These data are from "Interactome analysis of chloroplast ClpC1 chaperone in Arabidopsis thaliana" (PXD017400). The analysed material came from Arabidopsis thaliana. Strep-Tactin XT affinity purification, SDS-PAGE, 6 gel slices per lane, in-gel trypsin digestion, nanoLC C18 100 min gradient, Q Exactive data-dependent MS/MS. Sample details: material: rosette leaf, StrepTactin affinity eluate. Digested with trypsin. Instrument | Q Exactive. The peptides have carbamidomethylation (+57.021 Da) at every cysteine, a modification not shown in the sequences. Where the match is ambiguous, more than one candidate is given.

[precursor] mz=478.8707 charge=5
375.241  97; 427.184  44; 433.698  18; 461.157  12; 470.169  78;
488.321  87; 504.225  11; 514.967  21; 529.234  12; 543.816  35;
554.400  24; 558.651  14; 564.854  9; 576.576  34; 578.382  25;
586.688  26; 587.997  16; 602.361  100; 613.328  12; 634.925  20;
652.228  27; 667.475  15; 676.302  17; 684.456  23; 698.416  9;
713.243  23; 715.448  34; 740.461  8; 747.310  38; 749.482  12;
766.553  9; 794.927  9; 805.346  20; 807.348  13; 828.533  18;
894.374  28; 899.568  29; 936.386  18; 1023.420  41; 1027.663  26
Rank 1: SMREEGGFEVIKKAILNLSLR
Confidence: almost certain, 99%
PTMs: none; Formula: C105H180N30O31S; Mass error: +0.8 ppm; Matched intensity: 47%; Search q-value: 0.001; Neutral mass: 2389.317 Da; Residues whose order the peaks leave open: S1-E4, L18-R21
Interpreted peaks:
375.241  97 <?>; 427.184  44 <?>; 433.698  18 <?>; 461.157  12 <?>; 470.169  78 <?>;
488.321  87 <y4>; 504.225  11 <b4>; 514.967  21 <?>; 529.234  12 <?>; 543.816  35 <?>;
554.400  24 <?>; 558.651  14 <?>; 564.854  9 <?>; 576.576  34 <?>; 578.382  25 <y10^2>;
586.688  26 <y16^3>; 587.997  16 <?>; 602.361  100 <y5>; 613.328  12 <?>; 634.925  20 <y11^2>;
652.228  27 <?>; 667.475  15 <?>; 676.302  17 <?>; 684.456  23 <y12^2>; 698.416  9 <y6-NH3>;
713.243  23 <?>; 715.448  34 <y6>; 740.461  8 <y13-NH3^2>; 747.310  38 <b7>; 749.482  12 <?>;
766.553  9 <?>; 794.927  9 <?>; 805.346  20 <?>; 807.348  13 <?>; 828.533  18 <y7>;
894.374  28 <b8>; 899.568  29 <y8>; 936.386  18 <?>; 1023.420  41 <b9>; 1027.663  26 <y9>